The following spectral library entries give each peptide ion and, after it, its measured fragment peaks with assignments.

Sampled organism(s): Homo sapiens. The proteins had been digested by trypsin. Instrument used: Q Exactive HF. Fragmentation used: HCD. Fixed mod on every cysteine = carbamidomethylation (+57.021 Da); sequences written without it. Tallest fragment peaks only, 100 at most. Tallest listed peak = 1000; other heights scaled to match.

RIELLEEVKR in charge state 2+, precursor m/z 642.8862
mz[101.072] = 245
mz[102.055] = 182 "imm E"
mz[110.072] = 473
mz[112.087] = 75 "imm R-NH3"
mz[120.081] = 1000
mz[129.067] = 62
mz[129.102] = 779
mz[130.087] = 144
mz[136.076] = 384
mz[140.071] = 70
mz[141.103] = 79
mz[143.118] = 72
mz[147.113] = 390
mz[157.109] = 99 "y1-H2O"
mz[158.093] = 68 "y1-NH3"
mz[159.092] = 105
mz[165.103] = 72
mz[169.134] = 69
mz[173.129] = 103
mz[175.119] = 887 "y1"
mz[180.102] = 85
mz[183.113] = 80
mz[185.092] = 134
mz[185.129] = 64
mz[185.165] = 193
mz[186.087] = 119
mz[197.129] = 133
mz[199.182] = 69
mz[200.140] = 135
mz[201.123] = 124
mz[203.102] = 128
mz[204.135] = 75
mz[213.087] = 162
mz[213.160] = 157
mz[215.139] = 72
mz[216.098] = 61
mz[228.134] = 114
mz[229.118] = 99
mz[231.096] = 99
mz[244.167] = 110
mz[246.182] = 189
mz[251.151] = 82
mz[254.151] = 68
mz[260.198] = 66
mz[272.172] = 92
mz[276.134] = 175
mz[283.142] = 100
mz[284.197] = 422
mz[314.151] = 96
mz[327.133] = 77
mz[333.194] = 74
mz[359.266] = 118
mz[361.157] = 61
mz[367.199] = 88
mz[369.286] = 164
mz[377.185] = 101
mz[383.267] = 121
mz[397.281] = 334
mz[399.237] = 96 "b3"
mz[402.283] = 98 "y3"
mz[430.302] = 143
mz[433.206] = 181
mz[434.741] = 81
mz[489.214] = 61
mz[496.352] = 73
mz[514.260] = 83
mz[527.294] = 68
mz[531.334] = 103 "y4"
mz[565.284] = 94
mz[614.320] = 284
mz[624.341] = 88
mz[625.297] = 102
mz[625.395] = 88 "b5"
mz[625.859] = 71
mz[633.311] = 110
mz[634.375] = 798 "p-NH3++"
mz[661.344] = 68
mz[677.366] = 115
mz[678.365] = 185
mz[754.449] = 85 "b6"
mz[761.407] = 76
mz[776.430] = 72
mz[777.436] = 167
mz[778.438] = 174
mz[867.466] = 79
mz[868.479] = 129
mz[869.470] = 73
mz[883.489] = 157 "b7"
mz[886.536] = 92 "y7"
mz[888.470] = 87
mz[889.472] = 131
mz[905.487] = 90
mz[924.475] = 76
mz[925.496] = 137
mz[982.554] = 95 "b8"
mz[1015.569] = 72 "y8"
mz[1053.558] = 123
mz[1110.659] = 326 "b9"
mz[1128.671] = 115 "y9"
mz[1225.716] = 64
Posterior probability: 0.99

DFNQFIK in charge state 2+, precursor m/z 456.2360
mz[69.071] = 15
mz[70.029] = 29
mz[70.066] = 255
mz[72.081] = 162
mz[74.061] = 32
mz[83.061] = 17
mz[84.045] = 89 "imm Q-NH3"
mz[84.081] = 204 "imm K-NH3"
mz[86.097] = 732 "imm L/I"
mz[87.056] = 85 "imm N"
mz[88.040] = 241 "a1"
mz[101.071] = 76 "imm Q"
mz[102.055] = 40
mz[104.053] = 18
mz[110.072] = 108
mz[112.087] = 17
mz[113.071] = 13
mz[115.087] = 21
mz[120.081] = 507 "imm F"
mz[129.102] = 250 "y1-H2O"
mz[130.065] = 32
mz[130.086] = 201 "y1-NH3"
mz[132.077] = 27
mz[136.076] = 70
mz[140.082] = 20
mz[141.066] = 32
mz[143.118] = 34
mz[147.113] = 358 "y1"
mz[157.133] = 16
mz[158.092] = 28
mz[159.076] = 29
mz[159.092] = 25
mz[168.077] = 75
mz[169.061] = 21
mz[169.134] = 15
mz[172.076] = 21
mz[175.087] = 108
mz[175.119] = 147
mz[177.102] = 16
mz[183.149] = 18
mz[185.165] = 17
mz[186.087] = 41
mz[190.087] = 36
mz[197.129] = 21
mz[199.181] = 32
mz[200.139] = 24
mz[201.123] = 19
mz[215.140] = 15
mz[217.098] = 78
mz[218.080] = 19
mz[226.082] = 37
mz[227.175] = 17
mz[228.134] = 34
mz[233.165] = 31
mz[235.108] = 1000 "a2"
mz[242.187] = 16 "y2-H2O"
mz[243.109] = 207 "NQ internal"
mz[245.093] = 35 "b2-H2O"
mz[254.150] = 53
mz[260.197] = 110 "y2"
mz[262.116] = 15
mz[263.103] = 63 "b2"
mz[272.173] = 15
mz[276.132] = 17 "QF internal"
mz[281.161] = 16
mz[282.144] = 28
mz[288.203] = 25
mz[299.173] = 15
mz[345.155] = 13
mz[351.167] = 32
mz[368.191] = 13
mz[368.237] = 28
mz[373.151] = 46
mz[377.144] = 17 "b3"
mz[385.256] = 208
mz[389.217] = 15 "QFI internal"
mz[390.177] = 183 "FNQ internal"
mz[394.168] = 14
mz[396.188] = 39
mz[407.266] = 93 "y3"
mz[446.772] = 217
mz[450.283] = 18
mz[498.340] = 53
mz[503.265] = 19 "NQFI internal"
mz[505.201] = 16 "b4"
mz[508.285] = 17
mz[509.270] = 22
mz[517.314] = 21 "y4-H2O"
mz[518.298] = 47 "y4-NH3"
mz[535.323] = 40 "y4"
mz[595.356] = 25
mz[612.382] = 112
mz[614.325] = 14
mz[623.353] = 32
mz[632.340] = 71 "y5-NH3"
mz[649.367] = 238 "y5"
mz[725.470] = 31
mz[782.490] = 23
mz[806.417] = 20
mz[807.410] = 14
Posterior probability: 0.99

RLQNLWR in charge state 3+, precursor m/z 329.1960
mz[69.071] = 69
mz[70.066] = 170
mz[72.081] = 47
mz[84.045] = 170 "imm Q-NH3"
mz[84.081] = 59
mz[86.097] = 1000 "imm L/I"
mz[87.056] = 87 "imm N"
mz[98.985] = 27
mz[101.071] = 70 "imm Q"
mz[110.071] = 50
mz[112.087] = 27 "imm R-NH3"
mz[115.087] = 29
mz[116.071] = 18
mz[120.081] = 182
mz[121.603] = 26
mz[129.103] = 84
mz[130.066] = 26
mz[130.087] = 26
mz[136.076] = 12
mz[143.082] = 17
mz[143.118] = 19
mz[147.113] = 68
mz[157.110] = 36 "y1-H2O"
mz[157.134] = 83
mz[158.093] = 26 "y1-NH3"
mz[159.091] = 51 "imm W"
mz[172.589] = 35 "y2-NH3++"
mz[173.129] = 305
mz[174.135] = 22
mz[175.119] = 217 "y1"
mz[183.113] = 41
mz[183.150] = 12
mz[185.128] = 23
mz[191.118] = 32 "b3-NH3++"
mz[199.181] = 14
mz[199.629] = 18 "b3++"
mz[201.124] = 58
mz[205.464] = 16
mz[211.108] = 11
mz[213.087] = 20
mz[225.171] = 18
mz[226.082] = 21
mz[228.135] = 13 "NL internal"
mz[233.165] = 14
mz[242.197] = 42 "a2"
mz[251.149] = 21
mz[260.198] = 40
mz[266.162] = 23
mz[267.110] = 13
mz[270.193] = 173 "b2"
mz[284.172] = 58
mz[287.219] = 75
mz[289.163] = 35
mz[294.146] = 28
mz[299.150] = 11
mz[317.219] = 35
mz[321.153] = 17
mz[326.169] = 13
mz[327.146] = 15
mz[337.669] = 28
mz[344.171] = 39 "y2-NH3"
mz[361.199] = 324 "y2"
mz[363.201] = 10
mz[365.207] = 21
mz[369.190] = 11
mz[370.257] = 16 "a3"
mz[375.209] = 65
mz[383.722] = 19
mz[398.252] = 94 "b3"
mz[411.735] = 10
mz[413.216] = 14
mz[430.299] = 23
mz[467.275] = 12
mz[472.277] = 41
mz[474.283] = 61 "y3"
mz[480.225] = 18
mz[484.301] = 53 "a4"
mz[495.269] = 54 "b4-NH3"
mz[500.226] = 13
mz[512.295] = 187 "b4"
mz[527.259] = 37
mz[528.219] = 24
mz[546.230] = 14
mz[571.298] = 61 "y4-NH3"
mz[582.337] = 40
mz[588.326] = 41 "y4"
mz[656.316] = 23
mz[657.298] = 14
mz[674.326] = 174
mz[682.327] = 26
mz[729.400] = 19
Posterior probability: 0.99

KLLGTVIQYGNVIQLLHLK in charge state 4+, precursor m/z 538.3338
mz[155.045] = 43
mz[159.091] = 48
mz[172.072] = 109 "GN internal"
mz[177.102] = 140
mz[183.150] = 46
mz[186.123] = 49
mz[187.144] = 47
mz[197.164] = 35
mz[205.097] = 46
mz[213.159] = 44 "VI internal"
mz[217.133] = 60
mz[221.092] = 35 "YG internal"
mz[226.119] = 52
mz[233.164] = 40
mz[240.134] = 39
mz[242.150] = 139 "IQ internal"
mz[242.186] = 46 "b2"
mz[247.107] = 105
mz[251.149] = 118 "LH internal"
mz[257.161] = 51
mz[260.196] = 118 "y2"
mz[264.134] = 107
mz[271.140] = 96 "GNV internal"
mz[274.120] = 38
mz[275.102] = 47
mz[299.061] = 48
mz[300.155] = 94
mz[301.059] = 48
mz[303.410] = 76
mz[315.194] = 56
mz[320.127] = 36
mz[335.137] = 167 "YGN internal"
mz[353.220] = 81
mz[355.273] = 56 "b3"
mz[364.234] = 72 "LLH internal"
mz[367.239] = 38
mz[371.230] = 127 "LGTV internal"
mz[389.180] = 39
mz[397.256] = 267 "y3"
mz[401.147] = 83
mz[406.207] = 118
mz[417.035] = 51
mz[418.173] = 58
mz[419.240] = 42
mz[425.199] = 48
mz[434.203] = 68 "YGNV internal"
mz[446.169] = 100
mz[466.301] = 39
mz[492.292] = 40 "QLLH internal"
mz[495.331] = 177 "b5-H2O"
mz[500.212] = 58
mz[502.260] = 42
mz[505.105] = 35
mz[510.340] = 196 "y4"
mz[513.338] = 227 "b5"
mz[544.252] = 46
mz[545.236] = 285
mz[567.853] = 83 "y10++"
mz[569.399] = 135
mz[574.814] = 56
mz[577.376] = 43
mz[584.417] = 155 "a6"
mz[594.399] = 264 "b6-H2O"
mz[595.394] = 98
mz[605.379] = 123
mz[612.408] = 1000 "b6"
mz[623.423] = 237 "y5"
mz[629.380] = 359
mz[631.351] = 47
mz[649.383] = 180 "y11++"
mz[658.323] = 59
mz[675.350] = 46
mz[695.901] = 35
mz[696.383] = 53
mz[697.496] = 44 "a7"
mz[704.410] = 190
mz[704.907] = 267 "y12-NH3++"
mz[713.414] = 60 "y12++"
mz[718.457] = 55
mz[725.495] = 238 "b7"
mz[733.478] = 102
mz[734.461] = 201 "y6-NH3"
mz[742.518] = 35
mz[751.482] = 422 "y6"
mz[755.480] = 52
mz[776.458] = 99
mz[791.475] = 97
mz[831.474] = 77
mz[853.545] = 73 "b8"
mz[861.475] = 64
mz[864.567] = 625 "y7"
mz[870.513] = 112
mz[871.505] = 60
mz[874.551] = 55
mz[963.637] = 127 "y8"
mz[988.589] = 42
mz[1011.571] = 35
mz[1077.695] = 40
mz[1134.700] = 211 "y10"
mz[1297.775] = 90 "y11"
Posterior probability: 0.99

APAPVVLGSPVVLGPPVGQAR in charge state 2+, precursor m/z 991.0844
mz[136.076] = 144
mz[141.102] = 117 "a2"
mz[147.113] = 89
mz[155.081] = 65 "GP internal"
mz[159.092] = 54
mz[169.097] = 190 "b2"
mz[169.134] = 215 "PV-CO internal"
mz[175.119] = 190 "y1"
mz[183.150] = 66
mz[186.088] = 43 "GQ internal"
mz[197.129] = 302 "PV internal"
mz[201.123] = 54
mz[211.144] = 65
mz[214.155] = 63
mz[215.139] = 49
mz[216.098] = 45
mz[226.118] = 68
mz[240.134] = 113 "b3"
mz[242.150] = 53
mz[243.109] = 47
mz[254.151] = 44 "PVG internal"
mz[261.157] = 61
mz[266.151] = 47 "PAP internal"
mz[268.166] = 113 "APV internal"
mz[272.172] = 91
mz[294.182] = 71 "PPV internal"
mz[296.197] = 295 "PVV internal"
mz[311.172] = 60
mz[337.187] = 69 "b4"
mz[365.221] = 140 "PAPV internal"
mz[367.236] = 111 "APVV internal"
mz[387.238] = 43
mz[404.251] = 63
mz[408.264] = 102 "a5"
mz[409.280] = 99 "PVVL internal"
mz[421.278] = 46
mz[431.235] = 43 "y4"
mz[436.252] = 169 "b5"
mz[439.230] = 74
mz[464.289] = 131 "PAPVV internal"
mz[480.322] = 71
mz[507.331] = 135 "a6"
mz[534.364] = 46
mz[535.325] = 253 "b6"
mz[553.338] = 82 "PVVLGS internal"
mz[577.373] = 107 "PAPVVL internal"
mz[620.417] = 59 "a7"
mz[648.410] = 144 "b7"
mz[661.348] = 72
mz[724.412] = 215 "y7"
mz[731.438] = 70
mz[774.458] = 63 "b9-H2O"
mz[781.435] = 384 "y8"
mz[784.395] = 89
mz[792.472] = 70 "b9"
mz[845.512] = 76
mz[854.829] = 101
mz[855.169] = 65
mz[855.474] = 133
mz[865.445] = 46
mz[871.516] = 48 "y18++"
mz[872.029] = 73
mz[883.464] = 319
mz[894.521] = 240 "y9"
mz[896.123] = 44
mz[896.454] = 43
mz[910.877] = 52
mz[920.207] = 115
mz[920.552] = 80
mz[934.428] = 57
mz[963.529] = 123
mz[973.493] = 89
mz[982.470] = 79
mz[993.595] = 115 "y10"
mz[1077.003] = 221
mz[1079.593] = 69
mz[1107.965] = 72
mz[1108.252] = 65
mz[1137.569] = 43
mz[1165.594] = 55
mz[1189.708] = 985 "y12"
mz[1219.616] = 57
mz[1276.746] = 289 "y13"
mz[1294.670] = 44
mz[1321.684] = 64
mz[1333.763] = 1000 "y14"
mz[1392.751] = 43
mz[1404.694] = 72
mz[1446.845] = 584 "y15"
mz[1453.699] = 47
mz[1534.784] = 50
mz[1545.916] = 254 "y16"
mz[1551.784] = 97
mz[1562.778] = 57
mz[1565.710] = 64
mz[1566.715] = 112
mz[1644.995] = 55 "y17"
mz[1742.042] = 90 "y18"
mz[1813.100] = 84 "y19"
mz[1814.082] = 75
Posterior probability: 0.99

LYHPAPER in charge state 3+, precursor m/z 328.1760
mz[70.066] = 432 "imm P"
mz[72.081] = 147
mz[74.061] = 75
mz[84.045] = 65 "imm E-H2O"
mz[84.081] = 250
mz[86.097] = 1000 "imm L/I"
mz[87.056] = 17
mz[87.080] = 27
mz[88.040] = 15
mz[98.985] = 25
mz[101.072] = 17
mz[102.055] = 29 "imm E"
mz[107.050] = 24
mz[110.072] = 280 "imm H"
mz[112.087] = 72 "imm R-NH3"
mz[113.071] = 21
mz[115.087] = 45
mz[116.071] = 40
mz[120.081] = 75
mz[129.102] = 247
mz[130.087] = 64
mz[136.076] = 189 "imm Y"
mz[141.102] = 48 "PA-CO internal"
mz[143.118] = 31
mz[147.113] = 84
mz[155.081] = 16
mz[157.110] = 16 "y1-H2O"
mz[157.134] = 82
mz[158.092] = 145 "y1-NH3"
mz[166.061] = 107
mz[169.097] = 31 "PA internal"
mz[171.113] = 46
mz[172.108] = 16
mz[173.092] = 15
mz[175.119] = 220 "y1"
mz[181.097] = 37
mz[185.103] = 39
mz[185.130] = 40
mz[185.165] = 17
mz[193.097] = 26
mz[195.090] = 17
mz[199.107] = 20
mz[201.110] = 17 "y3++"
mz[215.114] = 133
mz[226.155] = 24
mz[226.634] = 19
mz[228.113] = 30 "y4-NH3++"
mz[234.146] = 15
mz[235.119] = 17 "HP internal"
mz[239.150] = 16
mz[244.166] = 31
mz[246.632] = 23
mz[247.108] = 25
mz[253.166] = 27
mz[260.622] = 49
mz[262.153] = 31
mz[269.599] = 37
mz[270.193] = 22
mz[272.172] = 28
mz[273.135] = 91 "YH-CO internal"
mz[277.658] = 44
mz[284.103] = 119
mz[285.159] = 25 "y5++"
mz[285.884] = 15
mz[286.150] = 19 "y2-H2O"
mz[288.204] = 45
mz[297.632] = 75
mz[298.124] = 78
mz[301.130] = 317 "YH internal"
mz[304.162] = 35 "y2"
mz[304.617] = 16
mz[310.186] = 17
mz[311.180] = 17
mz[313.156] = 21
mz[313.487] = 27
mz[318.640] = 25
mz[319.134] = 47
mz[330.227] = 20
mz[345.976] = 43
mz[353.687] = 46 "y6++"
mz[355.281] = 17
mz[363.207] = 27
mz[369.226] = 52
mz[373.220] = 53
mz[383.200] = 75 "y3-H2O"
mz[383.278] = 54
mz[384.188] = 34 "y3-NH3"
mz[401.215] = 152 "y3"
mz[409.219] = 19
mz[414.215] = 47 "b3"
mz[417.250] = 24
mz[419.204] = 16
mz[435.220] = 16 "y7++"
mz[441.219] = 20
mz[453.159] = 19
mz[470.273] = 60
mz[472.253] = 37 "y4"
mz[523.302] = 21
mz[541.311] = 50
mz[569.304] = 496 "y5"
Posterior probability: 0.99